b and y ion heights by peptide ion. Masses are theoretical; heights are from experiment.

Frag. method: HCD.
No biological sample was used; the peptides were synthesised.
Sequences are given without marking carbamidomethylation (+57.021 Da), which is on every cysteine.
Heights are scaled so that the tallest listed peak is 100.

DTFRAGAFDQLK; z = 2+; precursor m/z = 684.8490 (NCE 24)
147.113		30 y1
217.082		2 b2
260.197		22 y2
388.255		37 y3
491.225		6 b9++
503.282		7 y4
520.251		9 b4
555.254		18 b10++
576.812		5 y10++
591.289		4 b5
611.796		13 b11++
627.336		100 y11++
648.310		4 b6
650.351		5 y5
719.347		10 b7
778.409		6 y7
849.446		9 y8
866.416		12 b8
981.442		56 b9
1109.501		43 b10
1222.585		42 b11

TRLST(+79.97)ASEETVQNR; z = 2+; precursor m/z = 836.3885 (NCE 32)
175.119		30 y1
258.156		20 b2
289.162		33 y2
371.240		8 b3
417.220		8 y3
458.272		13 b4
617.337		26 y5
710.323		8 b6
746.379		24 y6
875.422		12 y7
962.454		35 y8
1033.491		100 y9
1055.441		8 b9
1214.505		7 y10

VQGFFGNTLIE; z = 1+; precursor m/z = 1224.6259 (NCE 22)
432.224		2 b4
579.293		9 b5
636.314		3 b6
646.341		15 y6
750.357		13 b7
793.409		24 y7
851.405		25 b8
940.477		5 y8
964.489		65 b9
997.499		26 y9
1077.573		100 b10
1125.557		3 y10

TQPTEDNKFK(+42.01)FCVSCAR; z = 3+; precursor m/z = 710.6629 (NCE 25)
230.114		17 b2
493.219		2 y4
729.853		2 y11++
752.318		2 y6
787.366		2 y12++
851.887		3 y13++
899.386		2 y7
902.411		3 y14++
950.938		100 y15++

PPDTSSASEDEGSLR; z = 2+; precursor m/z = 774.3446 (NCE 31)
175.119		21 y1
195.113		5 b2
288.203		4 y2
310.140		27 b3
375.235		3 y3
411.187		13 b4
432.257		27 y4
498.219		10 b5
561.299		66 y5
585.251		6 b6
619.778		2 y12++
656.289		8 b7
676.326		18 y6
725.818		100 y14++
743.321		6 b8
805.369		15 y7
872.363		5 b9
892.401		47 y8
963.438		31 y9
987.390		27 b10
1050.470		35 y10
1116.433		5 b11
1137.502		38 y11
1238.550		25 y12
1260.486		2 b13
1353.576		24 y13
1450.629		26 y14

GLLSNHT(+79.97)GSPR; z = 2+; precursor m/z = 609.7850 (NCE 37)
171.113		58 b2
175.119		36 y1
272.172		72 y2
284.197		26 b3
359.204		15 y3
367.653		20 y6++
416.225		100 y4
424.674		8 y7++
468.190		22 y8++
622.331		9 b6
935.373		19 y8

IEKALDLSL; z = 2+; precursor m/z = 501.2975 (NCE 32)
132.102		83 y1
219.134		100 y2
243.134		21 b2
335.692		7 b6++
371.229		8 b3
392.234		4 b7++
435.750		3 b8++
442.266		18 b4
555.350		18 b5
560.329		2 y5
670.377		56 b6
759.461		31 y7
783.461		26 b7
870.493		23 b8
888.504		22 y8

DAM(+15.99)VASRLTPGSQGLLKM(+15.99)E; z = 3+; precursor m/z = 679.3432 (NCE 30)
148.060		55 y1
187.071		21 b2
295.096		38 y2
334.107		100 b3
374.176		34 b7++
423.191		41 y3
433.175		14 b4
481.242		17 b9++
504.212		10 b5
529.769		17 b10++
536.275		28 y4
538.276		100 y10++
588.800		7 y11++
649.359		10 y5
694.335		10 b14++
706.380		52 y6
723.393		7 y13++
747.345		17 b7
766.909		34 y14++
802.427		93 y15++
851.961		72 y16++
860.429		24 b8
925.479		17 y17++
961.477		93 b9
978.492		17 y9
1075.545		69 y10
1115.551		14 b11

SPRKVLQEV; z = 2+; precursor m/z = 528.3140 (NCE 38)
118.086		47 y1
185.092		8 b2
235.148		3 b4++
247.129		7 y2
284.682		14 b5++
341.224		19 b6++
358.221		21 y6++
375.187		4 y3
405.253		17 b7++
469.288		50 b4
469.775		19 b8++
568.357		92 b5
681.441		100 b6
809.499		67 b7
938.542		17 b8

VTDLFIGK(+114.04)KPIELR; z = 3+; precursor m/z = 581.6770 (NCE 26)
175.119		2 y1
201.123		19 b2
288.203		5 y2
314.195		1 y5++
316.150		10 b3
378.242		1 y6++
417.246		1 y3
429.234		4 b4
499.311		3 y7++
527.822		19 y8++
558.824		1 b9++
576.303		4 b5
584.364		24 y9++
627.382		11 y5
657.898		46 y10++
689.387		2 b6
714.440		22 y11++
728.414		1 b12++
755.477		3 y6
771.954		100 y12++
822.478		72 y13++
988.546		1 b8
1054.637		4 y8
1167.721		1 y9

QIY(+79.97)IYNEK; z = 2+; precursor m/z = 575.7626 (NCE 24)
147.113		10 y1
242.150		9 b2
276.155		13 y2
390.198		33 y3
455.191		8 y6++
485.180		3 b3
511.733		7 y7++
553.262		100 y4
598.264		1 b4
666.346		33 y5
909.375		80 y6
1004.412		1 b7
1022.459		5 y7